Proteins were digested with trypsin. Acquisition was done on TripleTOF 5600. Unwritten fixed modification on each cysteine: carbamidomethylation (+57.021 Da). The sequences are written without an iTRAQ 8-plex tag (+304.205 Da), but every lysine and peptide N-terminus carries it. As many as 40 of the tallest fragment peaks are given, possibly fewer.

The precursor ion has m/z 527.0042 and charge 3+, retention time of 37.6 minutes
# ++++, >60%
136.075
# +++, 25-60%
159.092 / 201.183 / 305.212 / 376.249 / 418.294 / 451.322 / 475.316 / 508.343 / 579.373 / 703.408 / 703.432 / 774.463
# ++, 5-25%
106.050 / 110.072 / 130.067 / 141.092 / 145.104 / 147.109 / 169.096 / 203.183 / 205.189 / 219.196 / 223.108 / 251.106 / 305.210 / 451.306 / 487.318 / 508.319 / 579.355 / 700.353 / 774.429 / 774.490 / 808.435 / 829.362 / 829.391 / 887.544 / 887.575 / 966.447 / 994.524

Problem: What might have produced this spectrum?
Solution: {"AVLDALLAGK": 0.99}

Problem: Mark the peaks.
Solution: 305.212 (whole tag), 376.249 (b1), 451.322 (y1), 475.316 (b2), 508.343 (y2), 579.373 (y3), 703.432 (b4), 774.463 (b5), 887.544 (b6)

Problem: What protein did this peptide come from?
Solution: Microtubule associated protein 1S (MAP1S, A0ABI8ASN9), residues 996 to 1005.

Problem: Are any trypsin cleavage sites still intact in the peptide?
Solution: Missed cleavages: none.

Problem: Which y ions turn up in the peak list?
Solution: y1, y2 and y3.

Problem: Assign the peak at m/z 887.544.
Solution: The ion b6 gives the peak at m/z 887.544; it corresponds to the first 6 residues (AVLDAL), charge 1+.